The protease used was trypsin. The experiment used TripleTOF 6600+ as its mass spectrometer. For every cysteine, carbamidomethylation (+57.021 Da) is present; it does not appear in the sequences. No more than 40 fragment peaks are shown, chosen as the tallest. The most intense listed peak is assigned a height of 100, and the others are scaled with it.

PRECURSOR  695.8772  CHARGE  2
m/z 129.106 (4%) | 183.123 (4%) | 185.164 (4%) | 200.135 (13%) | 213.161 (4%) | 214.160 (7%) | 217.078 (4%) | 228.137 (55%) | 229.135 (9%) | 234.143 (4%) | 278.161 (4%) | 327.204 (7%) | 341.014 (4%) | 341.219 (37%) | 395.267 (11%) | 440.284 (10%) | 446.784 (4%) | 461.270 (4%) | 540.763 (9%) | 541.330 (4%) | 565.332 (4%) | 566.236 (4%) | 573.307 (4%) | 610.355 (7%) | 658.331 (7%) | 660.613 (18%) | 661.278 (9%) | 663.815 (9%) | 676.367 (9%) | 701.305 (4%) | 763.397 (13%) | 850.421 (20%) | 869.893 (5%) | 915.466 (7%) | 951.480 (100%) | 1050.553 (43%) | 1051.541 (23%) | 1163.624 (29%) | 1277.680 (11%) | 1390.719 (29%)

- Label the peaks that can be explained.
  234.143 (y2+) | 461.270 (y4+) | 676.367 (y6+) | 763.397 (y7+) | 850.421 (y8+) | 951.480 (y9+) | 1050.553 (y10+) | 1163.624 (y11+) | 1277.680 (y12+) | 228.137 (b2+) | 341.219 (b3+) | 440.284 (b4+) | 541.330 (b5+) | 573.307 (y11-H2O++) | 610.355 (b6-H2O+) | 200.135 (a2+) | 185.164 (int IV-CO) | 213.161 (int IV) | 327.204 (int NIV)

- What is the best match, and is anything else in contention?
  INIVTSSNTNLSK
How sure: secure, 99%